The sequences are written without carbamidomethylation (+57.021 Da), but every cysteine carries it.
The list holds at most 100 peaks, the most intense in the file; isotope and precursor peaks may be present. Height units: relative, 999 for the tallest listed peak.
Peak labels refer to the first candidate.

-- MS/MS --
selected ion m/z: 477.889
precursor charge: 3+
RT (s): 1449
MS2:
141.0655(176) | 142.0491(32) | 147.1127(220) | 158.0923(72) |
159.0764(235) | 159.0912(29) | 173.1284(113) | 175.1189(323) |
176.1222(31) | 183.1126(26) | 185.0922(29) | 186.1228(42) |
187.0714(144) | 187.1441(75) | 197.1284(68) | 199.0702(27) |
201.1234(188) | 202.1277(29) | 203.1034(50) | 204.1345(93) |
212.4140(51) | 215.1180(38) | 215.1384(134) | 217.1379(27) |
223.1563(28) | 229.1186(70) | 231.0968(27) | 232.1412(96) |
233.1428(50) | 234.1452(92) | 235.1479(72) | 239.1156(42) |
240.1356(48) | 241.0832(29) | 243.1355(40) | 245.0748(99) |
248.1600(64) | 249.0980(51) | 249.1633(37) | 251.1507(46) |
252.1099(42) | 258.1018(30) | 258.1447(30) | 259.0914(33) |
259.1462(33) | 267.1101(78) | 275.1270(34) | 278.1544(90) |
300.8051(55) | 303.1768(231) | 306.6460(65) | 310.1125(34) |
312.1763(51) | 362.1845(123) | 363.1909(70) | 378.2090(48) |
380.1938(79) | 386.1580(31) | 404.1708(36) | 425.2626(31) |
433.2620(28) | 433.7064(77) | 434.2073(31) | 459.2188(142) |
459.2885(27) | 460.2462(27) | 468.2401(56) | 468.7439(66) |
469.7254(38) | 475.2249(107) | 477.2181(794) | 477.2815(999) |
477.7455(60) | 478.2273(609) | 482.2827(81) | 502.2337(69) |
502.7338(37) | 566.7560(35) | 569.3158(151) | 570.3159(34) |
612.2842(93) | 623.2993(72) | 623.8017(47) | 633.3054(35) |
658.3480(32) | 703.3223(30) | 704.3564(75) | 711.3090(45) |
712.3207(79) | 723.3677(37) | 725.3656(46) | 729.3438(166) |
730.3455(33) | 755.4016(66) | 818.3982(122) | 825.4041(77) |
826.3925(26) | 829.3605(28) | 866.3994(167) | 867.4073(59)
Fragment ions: y1-NH3 = 158.09; a2 = 159.08; y1 = 175.12; y1 isotope = 176.12; b2 = 187.07; internal SGL-H2O = 240.14; internal SGL = 258.14; y2 = 312.18; internal IEH-H2O = 362.18; internal IEH = 380.19; y3 = 425.26; y7 2+ = 433.71; y7 2+ isotope = 434.21; y4 = 482.28; y8 2+ = 502.23; y8 2+ isotope = 502.73; y9 2+ = 566.76; y5 = 569.32; y5 isotope = 570.32; y10 2+ = 623.30; y10 2+ isotope = 623.80; b6 = 703.32; y6-NH3 = 712.32; y6 = 729.34; y6 isotope = 730.35; y7 = 866.40; y7 isotope = 867.41
Top hit: GEIEHHCSGLHR - 99%
Formula: C58H90N22O19S | Calculated mass: 1430.6473 Da | Intensity explained: 25% | Backbone bonds with an ion: 10 of 11 | Protein's organism: Rattus norvegicus | Precursor neutral mass: 1430.645 Da

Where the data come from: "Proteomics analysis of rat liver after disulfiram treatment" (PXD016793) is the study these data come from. The sample comes from Rattus norvegicus. Experimental condition: strain: Sprague-Dawley; material: liver; treatment: none (standard diet alone); dose: 0 mg/kg body weight; medium: standard diet; time: 12 weeks. Peptides were generated by digestion with trypsin. The measurements used Q Exactive as the mass spectrometer and HCD for fragmentation.